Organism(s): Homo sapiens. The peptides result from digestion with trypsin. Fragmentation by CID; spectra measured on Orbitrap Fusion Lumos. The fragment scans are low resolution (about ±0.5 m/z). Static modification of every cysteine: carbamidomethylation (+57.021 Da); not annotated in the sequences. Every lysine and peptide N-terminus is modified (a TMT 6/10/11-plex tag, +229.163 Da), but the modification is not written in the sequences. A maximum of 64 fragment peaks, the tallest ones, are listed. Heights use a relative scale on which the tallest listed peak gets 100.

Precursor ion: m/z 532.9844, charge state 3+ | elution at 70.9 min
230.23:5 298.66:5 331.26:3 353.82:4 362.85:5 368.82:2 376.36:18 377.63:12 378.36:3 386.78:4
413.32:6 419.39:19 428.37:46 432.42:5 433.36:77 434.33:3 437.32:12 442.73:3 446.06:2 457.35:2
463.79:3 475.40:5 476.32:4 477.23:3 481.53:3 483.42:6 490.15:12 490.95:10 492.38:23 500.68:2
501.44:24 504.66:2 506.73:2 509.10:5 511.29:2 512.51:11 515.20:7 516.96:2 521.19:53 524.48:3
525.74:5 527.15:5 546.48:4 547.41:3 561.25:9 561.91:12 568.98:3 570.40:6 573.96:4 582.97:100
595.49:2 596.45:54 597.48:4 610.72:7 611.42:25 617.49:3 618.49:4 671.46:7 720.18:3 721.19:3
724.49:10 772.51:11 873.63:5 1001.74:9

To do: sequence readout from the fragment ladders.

The precursor at m/z 532.9844, charge 3+, has a neutral mass of 1595.931 Da.

The y series is read from the C-terminus and starts from water plus a proton (19.018):
y1 376.36: +357.34 = K(+229.16)
y2 433.36: +57.00 = G
y3 596.45: +163.09 = Y
y4 724.49: +128.04 = Q
Whole peptide (MH+) minus the last y ion: 872.45 = a gap of unknown composition

Reading the b ions from the N-terminus, with a proton (1.007) as the start:
b? 457.35: +456.34 = a gap that could be A + R, or L/I + N, or Q + V, after taking off the terminal +229.16
b? 570.40: +113.05 = L/I
b? 671.46: +101.06 = T
b? 772.51: +101.05 = T
b? 873.63: +101.12 = T
b? 1001.74: +128.11 = Q
Subtract the last b ion from the whole peptide (MH+, less water): 577.19 = a gap of unknown composition

Putting the steps together: <gap 456.34>LTTTQYGK. This is not a full sequence. Any L could be I.

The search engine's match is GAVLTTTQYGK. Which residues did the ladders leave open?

- [TMT6plex]-GAV: calculated 456.290, observed 456.34
Calculated mass 1595.929 Da; observed 1595.931 Da.

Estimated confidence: 0.99
Labelled peaks: y1 376.36 | b6^2 386.78 | y5^2 413.32 | b7-H2O^2 428.37 | y2 433.36 | y2 M+1 434.33 | b7^2 437.32 | b3 457.35 | y6^2 463.79 | b8-H2O^2 492.38 | b8^2 501.44 | y8-H2O^2 561.91 | b4 570.40 | b9^2 582.97 | y3 596.45 | y3 M+1 597.48 | b10^2 or y9-H2O^2 611.42 | b5 671.46 | y4 724.49 | b6 772.51 | b7 873.63 | b8 1001.74